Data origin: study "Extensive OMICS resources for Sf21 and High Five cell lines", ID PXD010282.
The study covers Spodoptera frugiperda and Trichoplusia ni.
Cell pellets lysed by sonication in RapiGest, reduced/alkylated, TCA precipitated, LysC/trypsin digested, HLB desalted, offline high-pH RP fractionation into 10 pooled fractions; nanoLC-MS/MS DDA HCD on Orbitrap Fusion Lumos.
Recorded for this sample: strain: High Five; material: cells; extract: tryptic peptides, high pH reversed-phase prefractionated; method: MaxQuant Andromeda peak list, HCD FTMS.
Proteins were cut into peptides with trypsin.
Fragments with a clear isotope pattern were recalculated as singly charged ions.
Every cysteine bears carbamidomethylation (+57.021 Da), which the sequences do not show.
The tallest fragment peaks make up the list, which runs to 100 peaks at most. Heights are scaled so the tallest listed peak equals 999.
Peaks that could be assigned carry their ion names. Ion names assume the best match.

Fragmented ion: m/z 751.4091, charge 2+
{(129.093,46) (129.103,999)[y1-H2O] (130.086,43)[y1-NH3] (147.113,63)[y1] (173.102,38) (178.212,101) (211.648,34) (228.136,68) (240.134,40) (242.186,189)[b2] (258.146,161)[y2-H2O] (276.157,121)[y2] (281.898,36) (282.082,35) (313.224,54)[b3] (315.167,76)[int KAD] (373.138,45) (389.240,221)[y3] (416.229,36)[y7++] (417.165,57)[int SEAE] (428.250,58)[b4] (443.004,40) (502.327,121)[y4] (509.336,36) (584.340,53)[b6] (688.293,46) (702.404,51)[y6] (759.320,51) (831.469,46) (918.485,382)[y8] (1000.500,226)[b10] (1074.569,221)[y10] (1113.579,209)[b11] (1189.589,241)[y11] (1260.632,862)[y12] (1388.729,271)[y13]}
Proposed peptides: {"LKADGVSEAEIIEK": "confident, 99%"}
Mods: none | Calculated mass: 1500.8035 Da | Error: +0.1 ppm | Intensity explained: 88% | Bonds covered: 11 of 13 | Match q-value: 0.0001 | Measured neutral mass: 1500.804 Da | Order taken from the database: G5-V6, A9-E10